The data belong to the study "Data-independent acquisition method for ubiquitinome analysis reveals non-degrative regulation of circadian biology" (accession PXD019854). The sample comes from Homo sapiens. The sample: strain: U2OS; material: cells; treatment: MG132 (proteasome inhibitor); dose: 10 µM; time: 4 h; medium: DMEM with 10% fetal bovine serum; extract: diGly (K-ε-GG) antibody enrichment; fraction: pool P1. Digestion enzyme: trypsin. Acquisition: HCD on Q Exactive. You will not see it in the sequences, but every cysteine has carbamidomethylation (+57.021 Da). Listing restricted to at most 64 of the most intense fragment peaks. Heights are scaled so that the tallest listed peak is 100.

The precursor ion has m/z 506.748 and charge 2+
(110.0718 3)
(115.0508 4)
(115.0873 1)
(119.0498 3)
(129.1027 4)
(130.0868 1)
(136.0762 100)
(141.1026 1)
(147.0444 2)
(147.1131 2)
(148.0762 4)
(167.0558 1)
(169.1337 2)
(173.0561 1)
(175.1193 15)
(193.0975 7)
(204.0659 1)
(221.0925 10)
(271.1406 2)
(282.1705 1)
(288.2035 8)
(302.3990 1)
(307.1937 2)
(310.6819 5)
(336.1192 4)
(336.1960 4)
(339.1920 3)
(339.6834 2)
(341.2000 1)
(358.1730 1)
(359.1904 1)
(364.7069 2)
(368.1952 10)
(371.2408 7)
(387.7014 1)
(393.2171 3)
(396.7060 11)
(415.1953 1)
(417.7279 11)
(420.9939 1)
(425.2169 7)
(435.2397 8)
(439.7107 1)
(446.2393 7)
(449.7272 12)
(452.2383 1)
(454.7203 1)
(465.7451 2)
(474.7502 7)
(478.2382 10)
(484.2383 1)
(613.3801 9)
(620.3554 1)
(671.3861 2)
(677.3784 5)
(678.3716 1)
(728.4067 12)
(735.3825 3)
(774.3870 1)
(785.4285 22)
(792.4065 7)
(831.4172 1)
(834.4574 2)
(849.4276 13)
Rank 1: YGDK(+114.04)M(+15.99)LR
How sure: secure, 99%
PTMs: a diglycine remnant of ubiquitin on K4 and oxidation on M5; Formula: C42H69N13O14S; Monoisotopic mass: 1011.4808 Da; Bond coverage: 6 of 6; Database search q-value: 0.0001; Protein match: Eukaryotic translation initiation factor 3 subunit L (EIF3L, Q9Y262); Precursor neutral mass: 1011.481 Da; Order not shown by the fragments: none
Fragment ions: 136.0762 immonium Y; 785.4285 y6-CH4SO; 175.1193 y1; 849.4276 y6; 728.4067 y5-CH4SO; 396.7060 y5 2+; 221.0925 b2; 613.3801 y4-CH4SO; 288.2035 y2; 435.2397 y3; 792.4065 y5; 193.0975 a2; 371.2408 y3-CH4SO; 474.7502 precursor-CH4SO 2+; 425.2169 y6 2+; 677.3784 y4; 336.1192 b3; 393.2171 y6-CH4SO 2+; 339.1920 y4 2+; 364.7069 y5-CH4SO 2+; 307.1937 y4-CH4SO 2+; 387.7014 y5-H2O 2+; 774.3870 y5-H2O; 173.0561 int(GD); 831.4172 y6-H2O; 358.1730 int(DK(+114.04)); 415.1953 int(GDK(+114.04))